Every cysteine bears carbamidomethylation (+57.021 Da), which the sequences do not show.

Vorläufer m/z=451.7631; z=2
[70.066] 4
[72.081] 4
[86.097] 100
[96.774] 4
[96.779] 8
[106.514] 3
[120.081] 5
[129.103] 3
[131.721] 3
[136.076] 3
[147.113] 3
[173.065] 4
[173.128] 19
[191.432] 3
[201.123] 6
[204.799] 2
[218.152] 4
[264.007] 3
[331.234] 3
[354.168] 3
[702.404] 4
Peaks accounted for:
147.113 → y1 +K
218.152 → y2 +A
331.234 → y3 +L
702.404 → y6 +LEE
201.123 → b2 +LS
129.103 → y1-H2O
173.128 → a2
86.097 → L/I immonium
Suggested sequence: LSLEELAK
Confidence: 0.98
PTMs: none
Calculated monoisotopic mass: 901.5120 Da
Explained intensity: 75%
Backbone bonds with an ion: 4 of 7
From protein: Cephalosporin-C deacetylase (cah, P94388)
Species: Bacillus subtilis
Measured neutral mass: 901.512 Da

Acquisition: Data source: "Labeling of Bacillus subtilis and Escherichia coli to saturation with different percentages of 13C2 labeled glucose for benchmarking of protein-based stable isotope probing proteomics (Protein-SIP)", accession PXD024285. The study's record names Escherichia coli and Bacillus subtilis subsp. subtilis 6051-HGW. Sample conditions: strain: ATCC 6051; material: cells; medium: Bacillus minimal medium with glucose; treatment: glucose-2-13C labeling; dose: 0% 13C2 glucose (natural abundance). enzyme=trypsin. The instrument was Q Exactive Plus, and the fragmentation method was HCD.